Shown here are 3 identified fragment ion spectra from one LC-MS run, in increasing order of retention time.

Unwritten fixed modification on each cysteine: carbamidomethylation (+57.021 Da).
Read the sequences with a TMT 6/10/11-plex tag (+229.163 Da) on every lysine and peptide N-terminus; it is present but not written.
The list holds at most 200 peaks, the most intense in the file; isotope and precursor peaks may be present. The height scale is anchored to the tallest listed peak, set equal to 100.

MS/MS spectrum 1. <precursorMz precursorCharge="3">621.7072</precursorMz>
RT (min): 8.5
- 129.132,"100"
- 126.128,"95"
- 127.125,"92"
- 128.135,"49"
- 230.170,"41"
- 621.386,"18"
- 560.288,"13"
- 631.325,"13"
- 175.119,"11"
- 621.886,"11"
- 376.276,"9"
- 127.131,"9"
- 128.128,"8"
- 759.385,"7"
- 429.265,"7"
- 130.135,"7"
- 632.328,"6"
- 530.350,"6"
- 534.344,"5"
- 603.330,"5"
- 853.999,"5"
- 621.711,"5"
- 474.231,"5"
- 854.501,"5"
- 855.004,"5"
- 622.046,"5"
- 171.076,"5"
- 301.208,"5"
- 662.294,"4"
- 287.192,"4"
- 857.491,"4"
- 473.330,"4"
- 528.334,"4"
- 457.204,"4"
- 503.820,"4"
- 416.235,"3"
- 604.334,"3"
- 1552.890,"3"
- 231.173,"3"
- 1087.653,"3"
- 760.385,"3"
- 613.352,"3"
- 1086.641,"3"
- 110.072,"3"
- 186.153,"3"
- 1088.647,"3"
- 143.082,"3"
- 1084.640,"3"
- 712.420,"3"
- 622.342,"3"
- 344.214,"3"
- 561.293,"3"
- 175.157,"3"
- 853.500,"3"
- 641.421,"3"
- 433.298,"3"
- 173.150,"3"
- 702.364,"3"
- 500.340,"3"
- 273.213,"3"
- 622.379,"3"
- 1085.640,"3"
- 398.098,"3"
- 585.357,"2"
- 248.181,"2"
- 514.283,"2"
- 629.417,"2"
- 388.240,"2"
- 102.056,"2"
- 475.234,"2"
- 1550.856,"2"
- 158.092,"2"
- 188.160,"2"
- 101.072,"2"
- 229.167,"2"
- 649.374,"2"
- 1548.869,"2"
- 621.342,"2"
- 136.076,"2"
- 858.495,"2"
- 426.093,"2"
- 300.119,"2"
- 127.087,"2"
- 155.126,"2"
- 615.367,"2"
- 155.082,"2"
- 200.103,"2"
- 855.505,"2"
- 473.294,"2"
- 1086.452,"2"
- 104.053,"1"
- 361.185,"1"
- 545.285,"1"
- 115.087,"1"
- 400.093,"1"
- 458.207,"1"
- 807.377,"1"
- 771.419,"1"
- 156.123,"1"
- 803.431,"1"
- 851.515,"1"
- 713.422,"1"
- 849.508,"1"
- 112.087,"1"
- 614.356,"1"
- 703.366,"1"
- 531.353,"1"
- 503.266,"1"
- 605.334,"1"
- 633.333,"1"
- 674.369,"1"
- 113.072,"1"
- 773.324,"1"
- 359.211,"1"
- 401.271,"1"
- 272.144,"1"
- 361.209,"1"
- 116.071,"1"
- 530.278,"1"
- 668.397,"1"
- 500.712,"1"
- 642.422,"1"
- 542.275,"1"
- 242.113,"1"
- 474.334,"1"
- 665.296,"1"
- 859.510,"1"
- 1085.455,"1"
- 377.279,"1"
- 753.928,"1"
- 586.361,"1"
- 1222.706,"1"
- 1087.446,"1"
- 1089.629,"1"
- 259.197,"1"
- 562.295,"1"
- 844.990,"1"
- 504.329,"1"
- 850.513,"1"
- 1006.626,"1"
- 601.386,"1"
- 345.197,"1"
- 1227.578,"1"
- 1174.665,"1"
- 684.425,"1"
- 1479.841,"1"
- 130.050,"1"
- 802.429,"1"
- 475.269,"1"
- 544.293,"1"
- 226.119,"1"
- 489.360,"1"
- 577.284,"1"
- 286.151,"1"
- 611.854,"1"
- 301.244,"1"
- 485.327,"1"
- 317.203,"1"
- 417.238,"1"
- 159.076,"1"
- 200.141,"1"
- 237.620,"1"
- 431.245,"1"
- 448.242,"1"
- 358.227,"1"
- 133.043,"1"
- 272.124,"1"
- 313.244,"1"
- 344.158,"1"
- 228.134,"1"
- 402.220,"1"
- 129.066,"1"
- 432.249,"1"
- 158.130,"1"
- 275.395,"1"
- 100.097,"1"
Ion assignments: 376.276 = y1 +K; 433.298 = y2 +G; 534.344 = y3 +T; 649.374 = y4 +D; 1006.626 = y5 +K; 503.820 = y5++; 1222.706 = y7 +TD; 611.854 = y7++; 668.397 = y8++ +I; 301.208 = b1 +A; 429.265 = b2 +Q; 528.334 = b3 +V; 641.421 = b4 +I; 857.491 = b6 +TD; 273.213 = a1; 401.271 = a2; 500.340 = a3; 621.711 = prec+++; 101.072 = immonium Q; 230.170 = tag ion; 126.128 = tag reporter; 127.125 = tag reporter; 127.131 = tag reporter; 128.128 = tag reporter; 128.135 = tag reporter; 129.132 = tag reporter; 130.135 = tag reporter; 231.173 = tag ion iso1; 377.279 = y1 iso1; 622.046 = prec+++ iso1; 622.379 = prec+++ iso2; 642.422 = b4 iso1; 858.495 = b6 iso1
Putative IDs:
1) AQVITDKDTGK 0.99
Monoisotopic mass: 1862.1082 Da; Intensity explained: 61%; Cleavages seen: 9 of 10; Source protein: Heterogeneous nuclear ribonucleoprotein A0,-like (hnrnpa0l, Q7ZU48); Position in protein: 126-136

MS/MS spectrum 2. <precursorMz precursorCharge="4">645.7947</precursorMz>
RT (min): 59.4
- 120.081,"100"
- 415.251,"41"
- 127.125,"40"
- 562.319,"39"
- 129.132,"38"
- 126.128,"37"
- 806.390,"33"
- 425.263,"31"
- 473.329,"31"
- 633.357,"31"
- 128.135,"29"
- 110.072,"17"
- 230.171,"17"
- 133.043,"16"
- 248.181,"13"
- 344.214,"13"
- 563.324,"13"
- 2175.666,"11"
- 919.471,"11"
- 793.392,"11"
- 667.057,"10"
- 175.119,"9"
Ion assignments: 175.119 = y1 +R; 425.263 = y3 +HL; 806.390 = y6 +HED; 919.471 = y7 +I; 344.214 = b1 +N; 415.251 = b2 +A; 562.319 = b3 +F; 633.357 = b4 +A; 793.392 = b5 +C; 110.072 = immonium H; 120.081 = immonium F; 133.043 = immonium C(cam); 230.171 = tag ion; 126.128 = tag reporter; 127.125 = tag reporter; 128.135 = tag reporter; 129.132 = tag reporter; 563.324 = b3 iso1
Putative IDs:
1) NAFACFDEEGSGFIHEDHLR 0.90
Monoisotopic mass: 2579.1702 Da; Intensity explained: 89%; Cleavages seen: 9 of 19; Source protein: Myosin regulatory light polypeptide 9b (myl9b, Q6NVA6); Position in protein: 105-124

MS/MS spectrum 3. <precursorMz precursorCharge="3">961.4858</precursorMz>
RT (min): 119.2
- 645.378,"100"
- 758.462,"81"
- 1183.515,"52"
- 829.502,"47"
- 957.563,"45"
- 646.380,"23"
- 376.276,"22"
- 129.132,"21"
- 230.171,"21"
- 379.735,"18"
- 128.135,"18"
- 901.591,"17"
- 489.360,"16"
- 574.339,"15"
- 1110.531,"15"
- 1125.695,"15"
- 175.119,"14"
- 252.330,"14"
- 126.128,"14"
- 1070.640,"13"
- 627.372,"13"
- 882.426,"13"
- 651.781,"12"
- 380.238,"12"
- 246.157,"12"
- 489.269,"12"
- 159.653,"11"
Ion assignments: 175.119 = y1 +R; 246.157 = y2 +A; 1183.515 = y11; 574.339 = b4; 645.378 = b5 +A; 758.462 = b6 +I; 829.502 = b7 +A; 957.563 = b8 +Q; 1070.640 = b9 +L; 1110.531 = y21-H2O++; 627.372 = b5-H2O; 230.171 = tag ion; 126.128 = tag reporter; 128.135 = tag reporter; 129.132 = tag reporter; 646.380 = b5 iso1
Putative IDs:
1) AVSSAIAQLLSEATQGNENYTGMAAR 0.90
Monoisotopic mass: 2881.4443 Da; Intensity explained: 76%; Cleavages seen: 9 of 25; Source protein: Talin-1 isoform X1 (tln1, A0A8M2B1K5); Position in protein: 1115-1140

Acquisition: Species: Danio rerio. Sample details: material: testis; time: 21 days exposure. Digestion protease: trypsin. The peptides were measured on Q Exactive.